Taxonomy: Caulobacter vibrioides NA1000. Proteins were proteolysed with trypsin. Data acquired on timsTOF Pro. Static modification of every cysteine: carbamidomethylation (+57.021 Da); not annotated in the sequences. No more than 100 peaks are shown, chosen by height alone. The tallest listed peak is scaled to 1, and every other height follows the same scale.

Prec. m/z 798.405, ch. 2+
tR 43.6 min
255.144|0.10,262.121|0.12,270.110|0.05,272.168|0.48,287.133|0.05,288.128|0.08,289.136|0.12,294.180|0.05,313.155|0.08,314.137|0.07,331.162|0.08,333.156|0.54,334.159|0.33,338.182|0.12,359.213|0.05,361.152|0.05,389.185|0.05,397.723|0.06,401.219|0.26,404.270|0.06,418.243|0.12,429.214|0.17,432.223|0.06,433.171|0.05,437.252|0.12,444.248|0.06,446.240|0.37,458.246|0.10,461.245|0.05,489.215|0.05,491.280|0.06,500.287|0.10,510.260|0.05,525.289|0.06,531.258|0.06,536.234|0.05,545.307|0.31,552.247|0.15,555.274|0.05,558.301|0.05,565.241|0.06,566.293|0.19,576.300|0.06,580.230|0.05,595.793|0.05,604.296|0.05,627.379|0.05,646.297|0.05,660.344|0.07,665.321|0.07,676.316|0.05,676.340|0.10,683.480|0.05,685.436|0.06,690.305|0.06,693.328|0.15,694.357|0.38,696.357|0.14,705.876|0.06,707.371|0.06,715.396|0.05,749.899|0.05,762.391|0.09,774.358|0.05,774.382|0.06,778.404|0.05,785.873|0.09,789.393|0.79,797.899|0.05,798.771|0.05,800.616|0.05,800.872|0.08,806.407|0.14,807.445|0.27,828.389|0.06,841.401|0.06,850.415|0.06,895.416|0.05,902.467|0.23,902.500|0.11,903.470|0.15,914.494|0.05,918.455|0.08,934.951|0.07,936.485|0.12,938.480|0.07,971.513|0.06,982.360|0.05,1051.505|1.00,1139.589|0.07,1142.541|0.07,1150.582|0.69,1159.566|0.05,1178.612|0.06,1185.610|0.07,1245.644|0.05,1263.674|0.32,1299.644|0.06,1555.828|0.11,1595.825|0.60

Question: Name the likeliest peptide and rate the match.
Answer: ANFLVDEIQEVYR 99%

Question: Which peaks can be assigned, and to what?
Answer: 338.18 = y2 +YR | 437.25 = y3 +V | 566.29 = y4 +E | 694.36 = y5 +Q | 807.45 = y6 +I | 936.49 = y7 +E | 1051.51 = y8 +D | 1150.58 = y9 +V | 1263.67 = y10 +L | 705.88 = y11++ +F | 333.16 = b3 +ANF | 446.24 = b4 +L | 545.31 = b5 +V | 660.34 = b6 +D | 789.39 = b7 +E | 902.47 = b8 +I | 1159.57 = b10 +QE | 676.34 = y5-H2O | 918.46 = y7-H2O | 1245.64 = y10-H2O | 429.21 = b4-NH3 | 1142.54 = b10-NH3 | 1595.83 = precursor | 262.12 = internal-NF | 903.47 = b8 isotope

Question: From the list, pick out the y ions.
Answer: y2, y3, y4, y5, y6, y7, y8, y9, y10 and y11.

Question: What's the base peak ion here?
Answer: The peak at m/z 1051.505 comes from y8, that is, the last 8 residues (DEIQEVYR), charge 1+.

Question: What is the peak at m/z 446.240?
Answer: That's b4 at m/z 446.240, in other words the first 4 residues (ANFL), charge 1+.

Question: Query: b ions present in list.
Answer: b3, b4, b5, b6, b7, b8 and b10.